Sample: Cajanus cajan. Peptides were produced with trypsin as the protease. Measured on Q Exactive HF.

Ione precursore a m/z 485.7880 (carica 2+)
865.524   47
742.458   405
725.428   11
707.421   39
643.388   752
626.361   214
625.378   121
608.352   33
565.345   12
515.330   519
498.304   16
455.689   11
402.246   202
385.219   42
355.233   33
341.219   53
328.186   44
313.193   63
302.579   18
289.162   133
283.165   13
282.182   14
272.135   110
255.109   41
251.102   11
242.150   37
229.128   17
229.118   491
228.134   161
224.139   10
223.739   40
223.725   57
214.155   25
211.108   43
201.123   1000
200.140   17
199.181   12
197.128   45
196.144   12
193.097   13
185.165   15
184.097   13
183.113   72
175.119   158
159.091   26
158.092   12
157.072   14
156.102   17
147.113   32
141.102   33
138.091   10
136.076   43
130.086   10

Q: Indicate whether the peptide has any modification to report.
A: Negative.

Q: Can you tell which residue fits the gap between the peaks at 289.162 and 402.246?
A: The gap equals 113.084 and corresponds to leucine or isoleucine (L/I), which has a residue mass of 113.084.

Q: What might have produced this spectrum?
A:
  DLVQLINR 99%

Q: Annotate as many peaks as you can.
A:
  175.119 y1
  289.162 y2
  402.246 y3
  515.330 y4
  643.388 y5
  742.458 y6
  229.118 b2
  328.186 b3
  158.092 y1-NH3
  272.135 y2-NH3
  385.219 y3-NH3
  498.304 y4-NH3
  626.361 y5-NH3
  725.428 y6-NH3
  211.108 b2-H2O
  201.123 a2
  200.140 internal VQ-CO
  214.155 internal QL-CO
  228.134 internal VQ
  242.150 internal QL
  341.219 internal LVQ
  355.233 internal QLI

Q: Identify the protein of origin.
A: Uncharacterized protein (KK1_033808, A0A151RQ57), residues 384 to 391.

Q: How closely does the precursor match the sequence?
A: That is an error of +0.7 ppm, since the calculated m/z is 485.7876.

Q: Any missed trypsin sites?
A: None were missed.

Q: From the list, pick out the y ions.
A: y1, y2, y3, y4, y5 and y6.